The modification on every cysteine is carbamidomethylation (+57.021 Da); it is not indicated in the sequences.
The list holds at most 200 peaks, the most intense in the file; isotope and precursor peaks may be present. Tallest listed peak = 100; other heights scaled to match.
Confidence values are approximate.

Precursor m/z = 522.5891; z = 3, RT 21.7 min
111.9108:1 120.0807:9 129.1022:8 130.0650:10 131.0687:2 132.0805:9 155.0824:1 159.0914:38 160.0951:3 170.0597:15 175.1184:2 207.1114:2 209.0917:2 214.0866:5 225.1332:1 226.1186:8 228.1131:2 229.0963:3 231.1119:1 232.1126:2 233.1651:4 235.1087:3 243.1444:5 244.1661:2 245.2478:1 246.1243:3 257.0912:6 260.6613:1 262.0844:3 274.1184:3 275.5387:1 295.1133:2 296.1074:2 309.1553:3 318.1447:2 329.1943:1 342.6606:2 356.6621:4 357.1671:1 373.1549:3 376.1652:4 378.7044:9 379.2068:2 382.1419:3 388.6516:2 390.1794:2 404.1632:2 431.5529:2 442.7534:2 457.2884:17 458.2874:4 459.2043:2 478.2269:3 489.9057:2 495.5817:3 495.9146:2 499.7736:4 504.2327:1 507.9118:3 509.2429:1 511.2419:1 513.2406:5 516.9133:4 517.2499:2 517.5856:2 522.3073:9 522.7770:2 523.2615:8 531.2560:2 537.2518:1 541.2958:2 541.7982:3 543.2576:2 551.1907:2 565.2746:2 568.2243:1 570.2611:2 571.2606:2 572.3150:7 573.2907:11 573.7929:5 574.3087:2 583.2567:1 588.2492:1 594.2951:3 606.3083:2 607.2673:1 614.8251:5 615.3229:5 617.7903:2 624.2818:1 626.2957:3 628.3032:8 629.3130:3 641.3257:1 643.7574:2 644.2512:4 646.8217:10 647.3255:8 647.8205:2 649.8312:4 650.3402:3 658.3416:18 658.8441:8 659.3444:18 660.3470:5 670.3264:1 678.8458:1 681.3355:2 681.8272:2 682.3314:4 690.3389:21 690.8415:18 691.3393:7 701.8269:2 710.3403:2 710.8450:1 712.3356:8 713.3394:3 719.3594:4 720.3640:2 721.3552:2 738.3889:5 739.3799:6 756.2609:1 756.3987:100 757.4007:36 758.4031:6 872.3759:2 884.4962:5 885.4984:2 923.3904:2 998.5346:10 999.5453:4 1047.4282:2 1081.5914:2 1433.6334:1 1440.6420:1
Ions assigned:
y2	244.1661
y4	457.2884
y5	572.3150
y6	659.3444
y7	756.3987
y7^2+	378.7044
y8	884.4962
y8^2+	442.7534
y9	998.5346
y9^2+	499.7736
y10^2+	573.2907
y11^2+	646.8217
y11^3+	431.5529
y12^2+	690.3389
b2	274.1184
b4	568.2243
y1-18	129.1022
y7-18	738.3889
y7-17	739.3799
y11-64^2+	614.8251
y12-64^2+	658.3416
y12-18^2+	681.3355
y12-17^2+	681.8272
a2	246.1243
prec-17^3+	516.9133
internal-SF-28	207.1114
internal-SF	235.1087
internal-NK	243.1444
internal-M[Oxidation]N	262.0844
internal-FM[Oxidation]	295.1133
internal-SFM[Oxidation]	382.1419
internal-M[Oxidation]NK	390.1794
internal-PSDGR	513.2406
internal-FM[Oxidation]NK	537.2518
imm F	120.0807
imm W	159.0914
imm W M+1	160.0951
y7^2+ M+1	379.2068
y4 M+1	458.2874
prec-17^3+ M+1	517.2499
prec-17^3+ M+2	517.5856
y10^2+ M+1	573.7929
y11-64^2+ M+1	615.3229
y11^2+ M+1	647.3255
y12-64^2+ M+1	658.8441
y6 M+1	660.3470
y12^2+ M+1	690.8415
y12^2+ M+2	691.3393
y7 M+1	757.4007
y7 M+2	758.4031
y8 M+1	885.4984
y9 M+1	999.5453
Sequence: WSFM[Oxidation]NKPSDGRPK, 99%
Backbone bonds with an ion: 10 of 12; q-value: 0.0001; Taxon: Rattus norvegicus; Measured neutral mass: 1564.745 Da

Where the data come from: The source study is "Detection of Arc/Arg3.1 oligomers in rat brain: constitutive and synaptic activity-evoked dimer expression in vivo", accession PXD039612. Sample: Rattus norvegicus. Digestion enzyme: trypsin. Precursors were fragmented using HCD; instrument: Orbitrap Exploris 480.